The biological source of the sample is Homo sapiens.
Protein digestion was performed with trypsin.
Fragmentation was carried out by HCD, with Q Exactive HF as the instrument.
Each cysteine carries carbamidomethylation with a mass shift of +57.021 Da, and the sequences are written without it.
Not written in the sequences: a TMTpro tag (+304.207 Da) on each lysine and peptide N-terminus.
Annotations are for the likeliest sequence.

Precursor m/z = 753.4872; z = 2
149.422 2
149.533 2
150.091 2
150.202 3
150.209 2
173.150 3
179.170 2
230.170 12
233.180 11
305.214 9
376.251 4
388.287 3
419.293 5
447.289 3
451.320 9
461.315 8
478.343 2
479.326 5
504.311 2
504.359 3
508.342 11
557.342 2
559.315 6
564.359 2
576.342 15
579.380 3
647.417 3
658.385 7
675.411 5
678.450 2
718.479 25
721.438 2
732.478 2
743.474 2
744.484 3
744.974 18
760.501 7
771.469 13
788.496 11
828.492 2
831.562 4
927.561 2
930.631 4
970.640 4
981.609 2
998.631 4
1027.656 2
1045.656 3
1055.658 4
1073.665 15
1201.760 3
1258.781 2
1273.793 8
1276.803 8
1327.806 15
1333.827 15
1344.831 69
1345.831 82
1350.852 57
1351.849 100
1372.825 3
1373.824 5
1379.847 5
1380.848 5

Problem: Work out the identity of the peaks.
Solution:
y1: 451.320
y2: 508.342
y4: 718.479
y5: 831.562
y6: 930.631
y7: 1045.656
b1: 461.315
b2: 576.342
b3: 675.411
b4: 788.496
b6: 998.631
b7: 1055.658
y7-H2O: 1027.656
b2-NH3: 559.315
b3-NH3: 658.385
b4-NH3: 771.469
b6-NH3: 981.609
a3: 647.417
a4: 760.501
a6: 970.640
precursor-H2O++: 744.484
precursor-NH3++: 744.974
tag ion: 305.214

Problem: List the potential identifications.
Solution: RDVLPLGK
How sure: confident
Not ruled out: none in contention

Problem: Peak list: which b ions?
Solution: b1, b2, b3, b4, b6 and b7.

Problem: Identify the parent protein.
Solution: Mini-chromosome maintenance complex-binding protein (MCMBP, Q9BTE3), residues 381 to 388.

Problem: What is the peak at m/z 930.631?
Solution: m/z 930.631 is assigned as y6, that is, the last 6 residues (VLPLGK), charge 1+.

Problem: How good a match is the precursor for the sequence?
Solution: The m/z calculates to 753.4866, so the error is +0.8 ppm.